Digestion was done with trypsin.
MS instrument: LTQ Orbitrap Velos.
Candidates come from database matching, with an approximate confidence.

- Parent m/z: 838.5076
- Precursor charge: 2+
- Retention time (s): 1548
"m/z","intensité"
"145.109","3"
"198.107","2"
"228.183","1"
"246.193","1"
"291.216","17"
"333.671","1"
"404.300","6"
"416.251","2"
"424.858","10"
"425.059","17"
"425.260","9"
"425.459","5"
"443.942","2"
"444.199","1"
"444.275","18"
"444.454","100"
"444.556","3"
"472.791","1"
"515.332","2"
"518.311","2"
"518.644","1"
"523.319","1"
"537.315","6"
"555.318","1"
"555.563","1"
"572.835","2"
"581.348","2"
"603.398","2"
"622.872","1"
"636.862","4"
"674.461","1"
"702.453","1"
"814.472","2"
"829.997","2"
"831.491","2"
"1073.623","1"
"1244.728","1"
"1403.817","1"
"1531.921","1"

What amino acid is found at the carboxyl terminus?
Lysine, K.

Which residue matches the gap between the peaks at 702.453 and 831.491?
gap=129.038; residue=glutamate (E); residue mass=129.043

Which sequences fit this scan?
[iTRAQ4plex]-RK[iTRAQ4plex]EEIEAQIK[iTRAQ4plex] - 0.99

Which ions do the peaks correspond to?
| m/z | ion |
|---|---|
| 291.22 | y1 |
| 404.30 | y2 |
| 603.40 | y4 |
| 702.45 | b3 |
| 831.49 | b4 |
| 472.79 | b5^2 |
| 1073.62 | b6 |
| 537.32 | b6^2 |
| 572.84 | b7^2 |
| 636.86 | b8^2 |
| 515.33 | y3-17 |
| 814.47 | b4-17 |
| 674.46 | a3 |
| 830.00 | prec-17^2 |
| 145.11 | intact tag |

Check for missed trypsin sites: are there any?
Yes; the enzyme missed 2, after R1 and K2.

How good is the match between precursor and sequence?
Compared with the calculated m/z (838.5070), the error amounts to +0.8 ppm.

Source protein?
26S proteasome non-ATPase regulatory subunit 9 (PSMD9, O00233), residues 29 to 38.